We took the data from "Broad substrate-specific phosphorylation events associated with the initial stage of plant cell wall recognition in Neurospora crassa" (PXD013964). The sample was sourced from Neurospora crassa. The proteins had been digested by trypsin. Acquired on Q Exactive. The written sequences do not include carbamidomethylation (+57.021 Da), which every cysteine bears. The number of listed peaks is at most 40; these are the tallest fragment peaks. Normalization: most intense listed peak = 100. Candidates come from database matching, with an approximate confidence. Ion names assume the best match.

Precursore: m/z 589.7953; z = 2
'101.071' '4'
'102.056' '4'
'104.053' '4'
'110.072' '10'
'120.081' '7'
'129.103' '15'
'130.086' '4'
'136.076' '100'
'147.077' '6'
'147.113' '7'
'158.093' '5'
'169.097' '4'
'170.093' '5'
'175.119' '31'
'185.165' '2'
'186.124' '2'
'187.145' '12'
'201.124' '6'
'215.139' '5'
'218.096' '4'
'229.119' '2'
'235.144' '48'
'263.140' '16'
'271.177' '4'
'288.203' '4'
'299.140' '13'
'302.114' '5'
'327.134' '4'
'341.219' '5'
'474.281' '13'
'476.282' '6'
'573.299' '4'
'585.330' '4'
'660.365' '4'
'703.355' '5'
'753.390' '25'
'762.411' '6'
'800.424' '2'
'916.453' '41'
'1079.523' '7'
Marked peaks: y1 = 175.119, y4 = 476.282, y6 = 753.390, y7 = 916.453, y8 = 1079.523, b2 = 263.140, y1-NH3 = 158.093, y5-NH3 = 573.299, a2 = 235.144, int LT-CO = 187.145, int SL = 201.124, int LT = 215.139, int YY-CO = 299.140, int YY = 327.134, imm Y = 136.076
First choice: VYYYNSLTR
Conf.: probable, 95%
Theoretical neutral mass: 1177.5768 Da
Precursor error: -0.6 ppm
Backbone bonds with an ion: 5 of 8
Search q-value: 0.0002
From protein: Formin binding protein (NCU03062, Q7SD01)
Residues: 26-34
Measured neutral mass: 1177.576 Da
Order taken from the database: Y4-N5, S6-T8